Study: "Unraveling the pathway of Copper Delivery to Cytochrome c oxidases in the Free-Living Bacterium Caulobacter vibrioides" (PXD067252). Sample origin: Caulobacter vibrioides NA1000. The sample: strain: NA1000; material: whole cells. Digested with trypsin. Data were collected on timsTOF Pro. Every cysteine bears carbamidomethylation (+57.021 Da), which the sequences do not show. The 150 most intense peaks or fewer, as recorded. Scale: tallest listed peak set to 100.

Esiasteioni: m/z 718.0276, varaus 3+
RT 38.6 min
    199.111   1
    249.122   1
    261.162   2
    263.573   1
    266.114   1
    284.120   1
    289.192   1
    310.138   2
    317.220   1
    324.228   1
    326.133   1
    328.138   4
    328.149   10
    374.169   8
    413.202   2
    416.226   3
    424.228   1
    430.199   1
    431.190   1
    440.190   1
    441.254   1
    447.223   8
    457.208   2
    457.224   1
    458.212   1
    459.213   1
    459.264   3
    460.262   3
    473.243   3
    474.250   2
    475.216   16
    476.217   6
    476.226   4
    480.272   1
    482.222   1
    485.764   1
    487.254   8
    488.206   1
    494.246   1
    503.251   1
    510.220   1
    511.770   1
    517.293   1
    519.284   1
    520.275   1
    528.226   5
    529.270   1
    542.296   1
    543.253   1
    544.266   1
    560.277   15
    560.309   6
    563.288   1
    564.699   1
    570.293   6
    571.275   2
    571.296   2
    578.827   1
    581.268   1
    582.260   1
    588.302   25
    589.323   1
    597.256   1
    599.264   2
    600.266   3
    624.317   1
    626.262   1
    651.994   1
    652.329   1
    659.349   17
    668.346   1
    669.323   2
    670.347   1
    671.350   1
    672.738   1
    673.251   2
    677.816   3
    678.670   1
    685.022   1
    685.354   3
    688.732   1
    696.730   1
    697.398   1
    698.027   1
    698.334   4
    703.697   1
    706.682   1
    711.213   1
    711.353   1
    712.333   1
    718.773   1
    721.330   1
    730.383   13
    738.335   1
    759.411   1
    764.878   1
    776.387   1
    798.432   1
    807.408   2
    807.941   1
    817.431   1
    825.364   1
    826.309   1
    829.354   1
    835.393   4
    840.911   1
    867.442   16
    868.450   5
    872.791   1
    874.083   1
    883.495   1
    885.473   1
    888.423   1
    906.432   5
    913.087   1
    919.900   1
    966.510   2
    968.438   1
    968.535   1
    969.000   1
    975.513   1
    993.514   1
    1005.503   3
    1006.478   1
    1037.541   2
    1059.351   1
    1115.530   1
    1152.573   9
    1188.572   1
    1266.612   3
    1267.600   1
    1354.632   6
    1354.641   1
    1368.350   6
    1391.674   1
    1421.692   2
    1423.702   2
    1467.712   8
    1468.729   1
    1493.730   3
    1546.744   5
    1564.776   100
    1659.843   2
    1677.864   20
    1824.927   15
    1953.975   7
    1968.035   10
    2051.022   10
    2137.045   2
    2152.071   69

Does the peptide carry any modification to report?
No reportable modification.

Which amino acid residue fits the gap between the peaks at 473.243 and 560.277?
Observed difference: 87.034. Matching residue: serine (S). Residue mass: 87.032.

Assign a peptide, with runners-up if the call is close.
1. TPEFLPLSDDAVHAVSGPSGR 0.99

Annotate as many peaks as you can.
y4 416.226
y5 473.243
y6 560.277
y7 659.349
y8 730.383
y9 867.442
y10 966.510
y11 1037.541
y11(2+) 519.284
y12 1152.573
y13 1267.600
y14 1354.632
y14(2+) 677.816
y15 1467.712
y16 1564.776
y17 1677.864
y18 1824.927
y19 1953.975
y19(3+) 651.994
y20 2051.022
b2 199.111
b3 328.149
b4 475.216
b5 588.302
b6 685.354
b7 798.432
b8 885.473
b10 1115.530
b14 1493.730
y6-NH3 543.253
y16-H2O 1546.744
y17-H2O 1659.843
b3-H2O 310.138
b4-H2O 457.208
b5-H2O 570.293
a4 447.223
a5 560.309
precursor 2152.071
LPL internal 324.228
PEF internal 374.169
PLSD internal 413.202
PEFL internal 487.254
PLSDD internal 528.226
PLSDDA internal 599.264
b4-H2O 13C 458.212
b4-H2O 13C2 459.213
b4 13C 476.217
b5-H2O 13C 571.296
y19(3+) 13C 652.329
y9 13C 868.450